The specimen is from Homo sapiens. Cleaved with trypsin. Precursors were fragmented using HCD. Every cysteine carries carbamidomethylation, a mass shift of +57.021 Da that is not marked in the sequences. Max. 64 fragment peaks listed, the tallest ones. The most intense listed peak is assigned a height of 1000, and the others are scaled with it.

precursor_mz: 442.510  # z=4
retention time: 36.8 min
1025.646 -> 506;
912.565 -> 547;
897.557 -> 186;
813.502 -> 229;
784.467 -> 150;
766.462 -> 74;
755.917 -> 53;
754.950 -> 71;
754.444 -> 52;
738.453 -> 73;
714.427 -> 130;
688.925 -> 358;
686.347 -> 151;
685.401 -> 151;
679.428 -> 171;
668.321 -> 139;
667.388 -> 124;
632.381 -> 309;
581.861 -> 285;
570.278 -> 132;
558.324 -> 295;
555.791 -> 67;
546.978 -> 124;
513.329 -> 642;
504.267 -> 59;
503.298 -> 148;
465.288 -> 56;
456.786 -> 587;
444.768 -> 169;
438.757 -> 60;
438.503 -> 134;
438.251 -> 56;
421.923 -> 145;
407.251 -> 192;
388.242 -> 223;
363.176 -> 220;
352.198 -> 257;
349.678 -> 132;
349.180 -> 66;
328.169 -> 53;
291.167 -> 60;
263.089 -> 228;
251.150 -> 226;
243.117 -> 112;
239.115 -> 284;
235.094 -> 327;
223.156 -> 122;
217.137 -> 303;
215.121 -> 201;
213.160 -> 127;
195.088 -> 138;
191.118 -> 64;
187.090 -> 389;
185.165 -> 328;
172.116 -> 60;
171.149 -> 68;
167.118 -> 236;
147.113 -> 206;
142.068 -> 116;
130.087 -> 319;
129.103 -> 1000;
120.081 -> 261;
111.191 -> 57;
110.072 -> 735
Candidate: KMMLTHLVVRPGLGSK (firm)
Elemental formula: C78H139N23O19S2
Monoisotopic mass: 1766.0059 Da
Explained intensity: 73%
Backbone bonds with an ion: 12 of 15
Neutral mass: 1766.011 Da
Residues whose order the peaks leave open: P11-L13, G14-S15
Matched peaks: y1-H2O+ 129.103, H immonium 110.072, y10++ 513.329, y9++ 456.786, y9+ 912.565, y10+ 1025.646, b3-H2O++ 187.090, y13++ 688.925, internal LV-CO 185.165, internal MM-CO 235.094, y1-NH3+ 130.087, y12++ 632.381, y6+ 558.324, y11++ 581.861, internal TH 239.115, internal LTH 352.198, y8+ 813.502, internal MM 263.089, internal HL 251.150, y11+++ 388.242, b6-NH3++ 363.176, y1+ 147.113, y8++ 407.251, y14+++ 503.298, y12+++ 421.923, y7+ 714.427, internal LV 213.160, y15+++ 546.978, internal HL-CO 223.156, b2-NH3+ 243.117, y14++ isotope 754.950, y3+ 291.167, b4+ 504.267, prec-NH3++++ 438.251, y14++ 754.444